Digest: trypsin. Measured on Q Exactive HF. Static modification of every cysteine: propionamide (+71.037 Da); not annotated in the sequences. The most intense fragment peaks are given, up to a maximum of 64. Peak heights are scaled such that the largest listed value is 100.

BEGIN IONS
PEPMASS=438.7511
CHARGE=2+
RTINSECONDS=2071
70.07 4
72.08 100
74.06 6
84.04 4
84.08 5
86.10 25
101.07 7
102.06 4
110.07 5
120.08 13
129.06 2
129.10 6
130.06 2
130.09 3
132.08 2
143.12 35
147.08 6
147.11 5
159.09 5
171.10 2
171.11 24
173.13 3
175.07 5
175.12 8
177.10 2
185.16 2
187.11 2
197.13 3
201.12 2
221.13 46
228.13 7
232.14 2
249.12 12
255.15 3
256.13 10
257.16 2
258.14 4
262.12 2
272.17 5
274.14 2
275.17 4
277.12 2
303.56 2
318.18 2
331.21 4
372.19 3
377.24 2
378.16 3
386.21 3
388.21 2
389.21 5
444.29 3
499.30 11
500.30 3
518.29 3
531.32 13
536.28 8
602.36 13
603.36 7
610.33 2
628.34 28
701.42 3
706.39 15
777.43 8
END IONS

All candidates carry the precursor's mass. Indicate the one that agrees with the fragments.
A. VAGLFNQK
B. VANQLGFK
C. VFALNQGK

VAGLFNQK, candidate A. Matched b and y ion counts: 8 for A, 5 for B and 4 for C.

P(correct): 99%
What each peak is: 72.08 imm. V | 84.04 imm. Q-NH3 | 84.08 imm. K-NH3 | 86.10 imm. L/I | 101.07 imm. Q | 120.08 imm. F | 129.06 AG internal | 129.10 y1-H2O | 130.09 y1-NH3 | 143.12 a2 | 147.11 y1 | 171.11 b2 | 228.13 b3 | 257.16 y2-H2O | 258.14 y2-NH3 | 262.12 FN internal | 275.17 y2 | 318.18 GLF internal | 372.19 y3-NH3 | 389.21 y3 | 536.28 y4 | 706.39 y6 | 777.43 y7
Probable co-eluting peptide: TFEINPR (2+, m/z 438.73): 175.12 y1 | 249.12 b2 | 272.17 y2 | 378.16 b3 | 386.21 y3 | 499.30 y4 | 628.34 y5